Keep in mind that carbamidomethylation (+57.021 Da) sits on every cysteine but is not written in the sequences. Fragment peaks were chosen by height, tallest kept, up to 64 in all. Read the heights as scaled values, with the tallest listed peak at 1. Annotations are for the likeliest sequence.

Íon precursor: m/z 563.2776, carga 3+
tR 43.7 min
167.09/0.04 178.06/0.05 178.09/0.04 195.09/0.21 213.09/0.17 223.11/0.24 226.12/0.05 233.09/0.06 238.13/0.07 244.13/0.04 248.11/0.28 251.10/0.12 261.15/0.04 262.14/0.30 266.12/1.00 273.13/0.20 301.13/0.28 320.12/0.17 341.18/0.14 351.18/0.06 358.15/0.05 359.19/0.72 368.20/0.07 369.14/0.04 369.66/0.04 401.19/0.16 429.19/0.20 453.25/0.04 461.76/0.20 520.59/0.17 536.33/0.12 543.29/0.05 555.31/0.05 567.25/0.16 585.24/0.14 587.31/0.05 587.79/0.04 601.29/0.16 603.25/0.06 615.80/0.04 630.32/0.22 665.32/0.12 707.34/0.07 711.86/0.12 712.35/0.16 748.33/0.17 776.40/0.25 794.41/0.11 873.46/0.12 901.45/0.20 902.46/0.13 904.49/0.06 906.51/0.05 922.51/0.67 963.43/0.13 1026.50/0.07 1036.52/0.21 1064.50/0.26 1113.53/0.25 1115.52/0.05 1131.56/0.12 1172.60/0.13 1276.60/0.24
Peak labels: 262.14 [y2] | 359.19 [y3] | 555.31 [y5] | 922.51 [y8] | 461.76 [y8^2] | 543.29 [y9^2] | 1172.60 [y10] | 630.32 [y11^2] | 711.86 [y12^2] | 520.59 [y13^3] | 266.12 [b3] | 429.19 [b4] | 603.25 [b6] | 567.25 [b10^2] | 615.80 [b11^2] | 665.32 [b12^2] | 244.13 [y2-H2O] | 341.18 [y3-H2O] | 904.49 [y8-H2O] | 453.25 [y8-NH3^2] | 248.11 [b3-H2O] | 585.24 [b6-H2O] | 1115.52 [b10-H2O] | 238.13 [a3] | 401.19 [a4] | 167.09 [internal-GH-CO] | 195.09 [internal-GH] | 213.09 [internal-PD] | 223.11 [internal-YS-CO] | 233.09 [internal-YS-H2O] | 251.10 [internal-YS] | 273.13 [internal-HY-CO] | 301.13 [internal-HY] | 358.15 [internal-GHY] | 368.20 [internal-PNR]
Peptide: AGHYSSYPNRPVPDK (confidence 0.99)
Mods: none | Elemental formula: C75H110N22O23 | Monoisotopic mass: 1686.8114 Da | Precursor mass error: -0.3 ppm | Backbone bonds with an ion: 10 of 14 | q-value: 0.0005 | Measured neutral mass: 1686.811 Da | Specificity: one end was not made by the enzyme

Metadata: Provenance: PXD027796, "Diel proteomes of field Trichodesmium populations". Conditions of this sample: organism: Trichodesmium; material: colonies of mixed morphology; setting: open ocean surface, subtropical Atlantic; extract: SDS protein extract, tryptic digest. Proteolysis was carried out with trypsin. Analysis was carried out on Q Exactive HF.